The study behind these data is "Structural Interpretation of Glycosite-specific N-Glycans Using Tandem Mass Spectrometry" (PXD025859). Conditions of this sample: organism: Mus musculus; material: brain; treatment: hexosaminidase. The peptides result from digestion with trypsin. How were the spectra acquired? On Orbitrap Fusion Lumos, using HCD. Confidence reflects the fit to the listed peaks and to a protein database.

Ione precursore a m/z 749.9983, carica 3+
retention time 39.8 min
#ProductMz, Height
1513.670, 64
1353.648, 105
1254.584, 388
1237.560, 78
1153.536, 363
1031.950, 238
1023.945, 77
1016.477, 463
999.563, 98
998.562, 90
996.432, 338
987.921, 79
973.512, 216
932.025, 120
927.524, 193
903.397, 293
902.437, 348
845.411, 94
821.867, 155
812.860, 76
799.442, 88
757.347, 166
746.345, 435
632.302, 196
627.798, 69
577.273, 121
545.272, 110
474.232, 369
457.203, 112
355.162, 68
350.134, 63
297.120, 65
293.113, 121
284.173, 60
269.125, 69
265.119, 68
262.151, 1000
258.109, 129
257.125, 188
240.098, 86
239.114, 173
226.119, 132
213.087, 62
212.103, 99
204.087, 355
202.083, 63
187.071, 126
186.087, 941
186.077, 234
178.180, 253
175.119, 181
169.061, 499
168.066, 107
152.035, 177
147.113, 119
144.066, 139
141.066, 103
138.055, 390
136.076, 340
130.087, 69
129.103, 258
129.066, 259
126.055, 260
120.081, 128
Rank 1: GQAGEYEC[+57.0215]VTHNGVNSAPDSR [99%]
Elemental formula: C90H138N30O36S; Calculated monoisotopic mass: 2246.9611 Da; Precursor error: +5.3 ppm; Cleavages seen: 17 of 20; Residues whose order the peaks leave open: G1-Q2, G4-E5, P18-D19
Annotation:
internal AG 129.066
immonium Y 136.076
b2-NH3 169.061
y1 175.119
b2 186.087
internal GE 187.071
internal NS 202.083
internal PD 213.087
b3-H2O 239.114
b3-NH3 240.098
b3 257.125
internal AGE 258.109
y2 262.151
internal EY-CO 265.119
internal EY 293.113
b4-NH3 297.120
internal GEY 350.134
y4-NH3 457.203
y4 474.232
y5 545.272
y11++ 577.273
y12++ 627.798
y6 632.302
y7 746.345
y14++ 757.347
y15-H2O++ 812.860
y15++ 821.867
y8 845.411
y9 902.437
y16++ 903.397
y18-NH3++ 987.921
y18++ 996.432
y10 1016.477
y19++ 1031.950
y11 1153.536
y12-NH3 1237.560
y12 1254.584
y13 1353.648